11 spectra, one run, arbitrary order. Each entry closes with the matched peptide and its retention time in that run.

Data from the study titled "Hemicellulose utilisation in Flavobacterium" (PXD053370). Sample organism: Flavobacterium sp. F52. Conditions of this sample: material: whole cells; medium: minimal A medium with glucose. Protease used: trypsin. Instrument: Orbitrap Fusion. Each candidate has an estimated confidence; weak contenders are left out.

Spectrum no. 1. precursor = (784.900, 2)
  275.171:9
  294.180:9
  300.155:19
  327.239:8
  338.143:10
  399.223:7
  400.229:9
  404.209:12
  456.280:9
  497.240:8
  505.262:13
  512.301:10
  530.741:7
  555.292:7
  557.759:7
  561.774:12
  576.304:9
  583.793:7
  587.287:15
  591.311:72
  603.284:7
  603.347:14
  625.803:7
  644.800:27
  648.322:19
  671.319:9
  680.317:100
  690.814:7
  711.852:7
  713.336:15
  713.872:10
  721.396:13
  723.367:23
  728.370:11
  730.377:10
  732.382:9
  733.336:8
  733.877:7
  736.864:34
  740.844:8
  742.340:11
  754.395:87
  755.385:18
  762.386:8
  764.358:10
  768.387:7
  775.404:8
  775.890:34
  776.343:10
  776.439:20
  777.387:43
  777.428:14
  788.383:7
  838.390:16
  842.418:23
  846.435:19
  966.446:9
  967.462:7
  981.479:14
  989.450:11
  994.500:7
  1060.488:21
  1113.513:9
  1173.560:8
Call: KVVEFQDFATEQK (prob. 99%)
Identified fragments: 275.171 = y2 +QK; 404.209 = y3 +E; 505.262 = y4 +T; 576.304 = y5 +A; 723.367 = y6 +F; 838.390 = y7 +D; 966.446 = y8 +Q; 1113.513 = y9 +F; 671.319 = y11(2+) +VE; 327.239 = b3 +KVV; 456.280 = b4 +E; 603.347 = b5 +F; 846.435 = b7 +QD; 711.852 = b12(2+); 775.890 = prec-18(2+)
Retention time: 26.3 min

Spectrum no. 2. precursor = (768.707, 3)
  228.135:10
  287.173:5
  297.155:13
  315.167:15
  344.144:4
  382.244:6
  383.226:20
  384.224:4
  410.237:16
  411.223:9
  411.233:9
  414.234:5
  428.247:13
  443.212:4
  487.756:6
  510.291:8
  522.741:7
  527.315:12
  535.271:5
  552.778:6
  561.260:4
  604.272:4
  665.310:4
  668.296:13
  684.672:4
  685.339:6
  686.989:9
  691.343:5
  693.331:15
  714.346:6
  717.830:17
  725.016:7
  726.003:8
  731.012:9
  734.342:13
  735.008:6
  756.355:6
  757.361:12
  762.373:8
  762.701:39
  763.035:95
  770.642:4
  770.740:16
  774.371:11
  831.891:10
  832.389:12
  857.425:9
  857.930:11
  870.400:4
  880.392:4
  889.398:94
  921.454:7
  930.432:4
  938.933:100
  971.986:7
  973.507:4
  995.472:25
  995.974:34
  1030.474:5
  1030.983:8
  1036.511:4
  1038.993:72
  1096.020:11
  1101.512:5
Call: LNSLVDDLVQYSSHTAQEER (prob. 99%)
Identified fragments: 561.260 = y4; 870.400 = y7 +HTA; 522.741 = y9(2+) +SS; 604.272 = y10(2+) +Y; 668.296 = y11(2+) +Q; 717.830 = y12(2+) +V; 774.371 = y13(2+) +L; 831.891 = y14(2+) +D; 889.398 = y15(2+) +D; 938.933 = y16(2+) +V; 995.472 = y17(2+) +L; 1038.993 = y18(2+) +S; 1096.020 = y19(2+) +N; 731.012 = y19(3+); 228.135 = b2 +LN; 315.167 = b3 +S; 428.247 = b4 +L; 527.315 = b5 +V; 757.361 = b7 +DD; 880.392 = y15-18(2+); 930.432 = y16-17(2+); 1030.474 = y18-17(2+); 297.155 = b3-18; 410.237 = b4-18; 411.223 = b4-17; 510.291 = b5-17; 287.173 = a3; 762.701 = prec-18(3+); 763.035 = prec-17(3+); 344.144 = internal DDL; 414.234 = internal NSLV; 443.212 = internal LVDD; 832.389 = y14(2+) iso1; 995.974 = y17(2+) iso1; 1030.983 = y18-17(2+) iso1
Retention time: 40.7 min

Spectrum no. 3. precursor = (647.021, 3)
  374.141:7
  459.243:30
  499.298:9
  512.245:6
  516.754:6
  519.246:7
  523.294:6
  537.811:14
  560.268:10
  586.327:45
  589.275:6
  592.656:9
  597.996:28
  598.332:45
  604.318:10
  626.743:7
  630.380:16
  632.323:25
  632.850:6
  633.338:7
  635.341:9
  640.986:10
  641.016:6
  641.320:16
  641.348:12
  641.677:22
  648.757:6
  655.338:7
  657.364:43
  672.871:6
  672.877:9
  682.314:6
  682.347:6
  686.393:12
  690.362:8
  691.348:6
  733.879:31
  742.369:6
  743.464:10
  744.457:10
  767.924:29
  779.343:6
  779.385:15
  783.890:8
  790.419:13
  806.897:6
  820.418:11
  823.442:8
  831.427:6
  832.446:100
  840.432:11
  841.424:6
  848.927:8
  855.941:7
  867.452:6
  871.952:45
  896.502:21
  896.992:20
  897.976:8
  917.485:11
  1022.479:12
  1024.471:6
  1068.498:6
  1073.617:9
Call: FKEYNLASDKLEQLLK (prob. 99%)
Identified fragments: 630.380 = y5; 743.464 = y6 +L; 1073.617 = y9 +SDK; 686.393 = y12(2+) +NLA; 767.924 = y13(2+) +Y; 832.446 = y14(2+) +E; 896.502 = y15(2+) +K; 597.996 = y15(3+); 682.314 = b5; 1068.498 = b9; 655.338 = b11(2+) +KL; 783.890 = b13(2+) +EQ; 840.432 = b14(2+) +L; 823.442 = y14-18(2+); 831.427 = b14-18(2+); 641.016 = prec-18(3+); 641.348 = prec-17(3+); 598.332 = y15(3+) iso1; 641.677 = prec-17(3+) iso1
Retention time: 37.6 min

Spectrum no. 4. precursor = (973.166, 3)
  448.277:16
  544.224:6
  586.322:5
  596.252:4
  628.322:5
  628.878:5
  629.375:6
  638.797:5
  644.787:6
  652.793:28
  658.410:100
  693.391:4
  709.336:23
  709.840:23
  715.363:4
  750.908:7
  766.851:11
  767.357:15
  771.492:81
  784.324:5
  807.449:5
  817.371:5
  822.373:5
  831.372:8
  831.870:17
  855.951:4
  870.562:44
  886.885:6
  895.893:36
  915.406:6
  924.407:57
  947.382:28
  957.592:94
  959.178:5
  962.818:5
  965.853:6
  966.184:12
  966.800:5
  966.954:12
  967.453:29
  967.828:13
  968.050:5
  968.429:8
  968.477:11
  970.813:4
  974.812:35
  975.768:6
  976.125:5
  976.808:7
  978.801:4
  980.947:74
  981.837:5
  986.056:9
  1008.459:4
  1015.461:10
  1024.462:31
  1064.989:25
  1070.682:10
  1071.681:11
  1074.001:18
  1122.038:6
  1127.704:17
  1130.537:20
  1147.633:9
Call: GSTHGTNEYPFLIDEEGISVLPITSLK (prob. 99%)
Identified fragments: 448.277 = y4; 658.410 = y6 +PI; 771.492 = y7 +L; 870.562 = y8 +V; 957.592 = y9 +S; 1070.682 = y10 +I; 1127.704 = y11 +G; 628.878 = y12(2+) +E; 693.391 = y13(2+) +E; 750.908 = y14(2+) +D; 807.449 = y15(2+) +I; 986.056 = y18(2+) +PFL; 784.324 = b8; 947.382 = b9 +Y; 596.252 = b11(2+) +PF; 652.793 = b12(2+) +L; 709.336 = b13(2+) +I; 766.851 = b14(2+) +D; 831.372 = b15(2+) +E; 895.893 = b16(2+) +E; 924.407 = b17(2+) +G; 980.947 = b18(2+) +I; 1024.462 = b19(2+) +S; 1074.001 = b20(2+) +V; 1130.537 = b21(2+) +L; 822.373 = b15-18(2+); 886.885 = b16-18(2+); 915.406 = b17-18(2+); 1015.461 = b19-18(2+); 1064.989 = b20-18(2+); 1122.038 = b21-17(2+); 586.322 = internal PFLID; 715.363 = internal PFLIDE; 629.375 = y12(2+) iso1; 709.840 = b13(2+) iso1; 767.357 = b14(2+) iso1; 1071.681 = y10 iso1
Retention time: 43.1 min

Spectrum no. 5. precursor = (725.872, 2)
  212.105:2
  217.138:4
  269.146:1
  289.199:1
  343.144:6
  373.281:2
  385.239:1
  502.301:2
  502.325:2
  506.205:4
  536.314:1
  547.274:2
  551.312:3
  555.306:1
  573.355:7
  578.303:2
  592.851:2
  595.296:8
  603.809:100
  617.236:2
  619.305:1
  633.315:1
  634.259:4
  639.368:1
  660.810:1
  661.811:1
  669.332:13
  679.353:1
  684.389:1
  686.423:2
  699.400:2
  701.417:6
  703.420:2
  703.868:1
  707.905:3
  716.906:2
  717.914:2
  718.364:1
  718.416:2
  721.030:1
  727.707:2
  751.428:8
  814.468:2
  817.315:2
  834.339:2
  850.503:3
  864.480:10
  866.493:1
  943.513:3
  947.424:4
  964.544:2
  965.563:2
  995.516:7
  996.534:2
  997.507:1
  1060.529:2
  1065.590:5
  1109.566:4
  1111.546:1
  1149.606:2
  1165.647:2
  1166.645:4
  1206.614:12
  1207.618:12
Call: IMPNMYQAELLK (prob. 99%)
Identified fragments: 373.281 = y3 +LLK; 502.325 = y4 +E; 573.355 = y5 +A; 701.417 = y6 +Q; 864.480 = y7 +Y; 995.516 = y8 +M; 1109.566 = y9 +N; 1206.614 = y10 +P; 603.809 = y10(2+); 669.332 = y11(2+) +M; 684.389 = y6-17; 595.296 = y10-17(2+); 660.810 = y11-17(2+); 217.138 = a2; 343.144 = internal MPN; 506.205 = internal PNMY; 634.259 = internal PNMYQ; 1207.618 = y10 iso1
Retention time: 36.9 min

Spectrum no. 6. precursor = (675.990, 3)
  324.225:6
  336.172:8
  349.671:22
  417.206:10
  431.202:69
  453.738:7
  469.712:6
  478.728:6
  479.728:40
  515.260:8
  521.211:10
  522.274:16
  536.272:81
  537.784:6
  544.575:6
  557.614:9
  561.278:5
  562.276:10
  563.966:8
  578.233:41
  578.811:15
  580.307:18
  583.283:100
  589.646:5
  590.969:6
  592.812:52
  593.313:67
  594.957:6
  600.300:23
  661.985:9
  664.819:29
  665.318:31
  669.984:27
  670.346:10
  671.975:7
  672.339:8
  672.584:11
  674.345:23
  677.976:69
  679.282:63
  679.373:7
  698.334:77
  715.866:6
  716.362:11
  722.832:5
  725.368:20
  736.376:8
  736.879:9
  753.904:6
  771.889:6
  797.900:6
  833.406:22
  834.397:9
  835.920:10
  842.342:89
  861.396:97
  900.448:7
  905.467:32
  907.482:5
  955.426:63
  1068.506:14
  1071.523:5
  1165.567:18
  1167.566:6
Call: ARFEGHYPILYTGEC[Carbamidomethyl]GR (prob. 99%)
Identified fragments: 521.211 = y4; 578.233 = y5 +G; 679.282 = y6 +T; 842.342 = y7 +Y; 955.426 = y8 +L; 1068.506 = y9 +I; 1165.567 = y10 +P; 583.283 = y10(2+); 664.819 = y11(2+) +Y; 561.278 = b5; 698.334 = b6 +H; 349.671 = b6(2+); 861.396 = b7 +Y; 431.202 = b7(2+); 479.728 = b8(2+) +P; 1071.523 = b9 +I; 536.272 = b9(2+); 592.812 = b10(2+) +L; 674.345 = b11(2+) +Y; 715.866 = b12-18(2+); 833.406 = a7; 669.984 = prec-18(3+); 324.225 = internal PIL; 593.313 = b10(2+) iso1; 665.318 = y11(2+) iso1
Retention time: 26.9 min

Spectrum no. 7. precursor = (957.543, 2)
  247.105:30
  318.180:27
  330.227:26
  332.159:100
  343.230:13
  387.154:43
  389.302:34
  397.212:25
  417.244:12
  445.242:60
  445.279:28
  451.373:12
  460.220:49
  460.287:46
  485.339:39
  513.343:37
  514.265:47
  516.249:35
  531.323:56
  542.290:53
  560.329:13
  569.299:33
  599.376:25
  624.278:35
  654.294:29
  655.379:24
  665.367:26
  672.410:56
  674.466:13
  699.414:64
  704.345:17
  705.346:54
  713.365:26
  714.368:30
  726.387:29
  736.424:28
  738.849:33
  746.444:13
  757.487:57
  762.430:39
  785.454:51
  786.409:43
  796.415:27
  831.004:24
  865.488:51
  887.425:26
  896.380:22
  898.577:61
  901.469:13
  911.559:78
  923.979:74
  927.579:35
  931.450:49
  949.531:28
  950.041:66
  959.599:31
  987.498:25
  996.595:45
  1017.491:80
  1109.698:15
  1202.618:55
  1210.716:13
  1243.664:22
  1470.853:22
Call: SPFIMQTLANVLNKPIK (prob. 98%)
Identified fragments: 485.339 = y4; 599.376 = y5 +N; 996.595 = y9; 1109.698 = y10 +L; 865.488 = y15(2+); 332.159 = b3 +SPF; 445.242 = b4 +I; 704.345 = b6 +MQ; 1202.618 = b11; 417.244 = a4
Retention time: 43.5 min

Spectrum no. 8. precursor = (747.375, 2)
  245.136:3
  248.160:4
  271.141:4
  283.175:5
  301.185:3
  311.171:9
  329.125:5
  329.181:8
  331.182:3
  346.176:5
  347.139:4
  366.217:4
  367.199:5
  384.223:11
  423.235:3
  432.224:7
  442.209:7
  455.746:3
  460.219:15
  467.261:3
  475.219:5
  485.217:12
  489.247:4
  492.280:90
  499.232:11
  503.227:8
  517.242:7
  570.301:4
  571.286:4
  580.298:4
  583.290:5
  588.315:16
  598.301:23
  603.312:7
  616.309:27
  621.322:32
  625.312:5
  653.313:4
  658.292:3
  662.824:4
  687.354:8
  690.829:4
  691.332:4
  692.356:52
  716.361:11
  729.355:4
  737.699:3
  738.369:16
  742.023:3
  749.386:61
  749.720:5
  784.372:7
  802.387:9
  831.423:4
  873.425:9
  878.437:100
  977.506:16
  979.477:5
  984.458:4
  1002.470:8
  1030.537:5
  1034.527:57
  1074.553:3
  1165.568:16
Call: LGGTMGVWAEPFTK (prob. 99%)
Identified fragments: 248.160 = y2 +TK; 492.280 = y4 +PF; 621.322 = y5 +E; 692.356 = y6 +A; 878.437 = y7 +W; 977.506 = y8 +V; 1034.527 = y9 +G; 1165.568 = y10 +M; 583.290 = y10(2+); 690.829 = y13(2+) +GGT; 329.181 = b4; 460.219 = b5 +M; 517.242 = b6 +G; 616.309 = b7 +V; 802.387 = b8 +W; 873.425 = b9 +A; 1002.470 = b10 +E; 603.312 = y5-18; 653.313 = y12-18(2+); 311.171 = b4-18; 442.209 = b5-18; 499.232 = b6-18; 598.301 = b7-18; 784.372 = b8-18; 984.458 = b10-18; 301.185 = a4; 432.224 = a5; 489.247 = a6; 588.315 = a7; 738.369 = prec-18(2+); 346.176 = internal PFT; 347.139 = internal GGTM; 475.219 = internal EPFT; 691.332 = y13(2+) iso1
Retention time: 39.9 min

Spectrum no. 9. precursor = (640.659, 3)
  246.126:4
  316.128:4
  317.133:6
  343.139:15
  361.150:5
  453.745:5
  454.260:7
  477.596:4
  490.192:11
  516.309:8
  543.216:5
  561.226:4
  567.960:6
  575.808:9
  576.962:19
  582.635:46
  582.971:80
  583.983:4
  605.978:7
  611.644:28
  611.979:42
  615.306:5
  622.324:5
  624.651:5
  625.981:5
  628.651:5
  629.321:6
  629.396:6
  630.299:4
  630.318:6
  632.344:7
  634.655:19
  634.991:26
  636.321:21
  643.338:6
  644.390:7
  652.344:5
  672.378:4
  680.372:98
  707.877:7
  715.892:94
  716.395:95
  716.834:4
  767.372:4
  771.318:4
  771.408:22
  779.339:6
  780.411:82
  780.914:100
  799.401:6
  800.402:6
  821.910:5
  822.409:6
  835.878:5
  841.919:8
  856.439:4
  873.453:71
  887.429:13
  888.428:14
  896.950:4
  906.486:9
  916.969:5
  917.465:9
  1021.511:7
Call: SSWEAPLKDFDRPLMK (prob. 99%)
Identified fragments: 644.390 = y5; 906.486 = y7 +FD; 453.745 = y7(2+); 1021.511 = y8 +D; 680.372 = y11(2+) +PLK; 715.892 = y12(2+) +A; 780.411 = y13(2+) +E; 873.453 = y14(2+) +W; 582.635 = y14(3+); 916.969 = y15(2+) +S; 611.644 = y15(3+); 361.150 = b3 +SSW; 490.192 = b4 +E; 561.226 = b5 +A; 716.834 = b12(2+); 821.910 = b14(2+) +PL; 887.429 = b15(2+) +M; 771.408 = y13-18(2+); 343.139 = b3-18; 543.216 = b5-18; 634.655 = prec-18(3+); 634.991 = prec-17(3+); 316.128 = internal WE; 582.971 = y14(3+) iso1; 611.979 = y15(3+) iso1; 716.395 = y12(2+) iso1; 780.914 = y13(2+) iso1; 822.409 = b14(2+) iso1; 917.465 = y15(2+) iso1
Retention time: 35.5 min

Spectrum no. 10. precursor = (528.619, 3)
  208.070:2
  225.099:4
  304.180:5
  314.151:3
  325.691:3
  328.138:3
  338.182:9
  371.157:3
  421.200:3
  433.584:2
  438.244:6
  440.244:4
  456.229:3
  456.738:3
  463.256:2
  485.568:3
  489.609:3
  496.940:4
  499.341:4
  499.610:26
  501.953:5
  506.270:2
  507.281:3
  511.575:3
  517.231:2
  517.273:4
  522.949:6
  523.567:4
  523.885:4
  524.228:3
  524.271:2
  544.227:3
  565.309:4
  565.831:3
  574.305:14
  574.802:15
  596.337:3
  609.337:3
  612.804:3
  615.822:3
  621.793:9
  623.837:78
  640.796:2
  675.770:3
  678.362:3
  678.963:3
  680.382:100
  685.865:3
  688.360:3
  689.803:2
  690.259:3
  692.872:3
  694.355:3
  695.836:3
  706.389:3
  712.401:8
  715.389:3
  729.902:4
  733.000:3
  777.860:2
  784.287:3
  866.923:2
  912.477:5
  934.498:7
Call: SHIVGRPMSILMSR (prob. 99%)
Identified fragments: 506.270 = y4; 706.389 = y6 +SI; 934.498 = y8 +PM; 574.305 = y10(2+) +GR; 623.837 = y11(2+) +V; 680.382 = y12(2+) +I; 499.610 = y13(3+) +H; 225.099 = b2 +SH; 338.182 = b3 +I; 325.691 = b6(2+) +VGR; 596.337 = b11(2+); 565.309 = y10-18(2+); 522.949 = prec-17(3+); 574.802 = y10(2+) iso1
Retention time: 26.6 min

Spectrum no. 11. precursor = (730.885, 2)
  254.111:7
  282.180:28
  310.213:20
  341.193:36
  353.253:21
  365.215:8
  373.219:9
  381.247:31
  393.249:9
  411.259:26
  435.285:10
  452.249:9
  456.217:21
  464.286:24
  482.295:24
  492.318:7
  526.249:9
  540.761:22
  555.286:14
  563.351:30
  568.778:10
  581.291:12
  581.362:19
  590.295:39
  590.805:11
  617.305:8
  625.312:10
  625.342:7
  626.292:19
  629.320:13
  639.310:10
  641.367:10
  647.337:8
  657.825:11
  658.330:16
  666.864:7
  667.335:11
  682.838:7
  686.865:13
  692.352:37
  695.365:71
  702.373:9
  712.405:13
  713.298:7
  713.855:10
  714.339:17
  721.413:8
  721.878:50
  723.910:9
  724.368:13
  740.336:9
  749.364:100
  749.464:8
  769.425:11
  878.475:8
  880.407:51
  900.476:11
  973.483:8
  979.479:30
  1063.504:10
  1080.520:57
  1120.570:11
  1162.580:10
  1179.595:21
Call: APIVTVMGHVDHGK (prob. 99%)
Identified fragments: 341.193 = y3 +HGK; 456.217 = y4 +D; 555.286 = y5 +V; 692.352 = y6 +H; 749.364 = y7 +G; 880.407 = y8 +M; 979.479 = y9 +V; 1080.520 = y10 +T; 540.761 = y10(2+); 1179.595 = y11 +V; 590.295 = y11(2+); 695.365 = y13(2+) +PI; 282.180 = b3 +API; 381.247 = b4 +V; 482.295 = b5 +T; 581.362 = b6 +V; 712.405 = b7 +M; 769.425 = b8 +G; 1120.570 = b11 +HVD; 629.320 = b12(2+) +H; 657.825 = b13(2+) +G; 1063.504 = y10-17; 581.291 = y11-18(2+); 464.286 = b5-18; 563.351 = b6-18; 353.253 = a4; 721.878 = prec-18(2+); 310.213 = internal PIV; 411.259 = internal PIVT; 641.367 = internal PIVTVM; 658.330 = b13(2+) iso1
Retention time: 21.0 min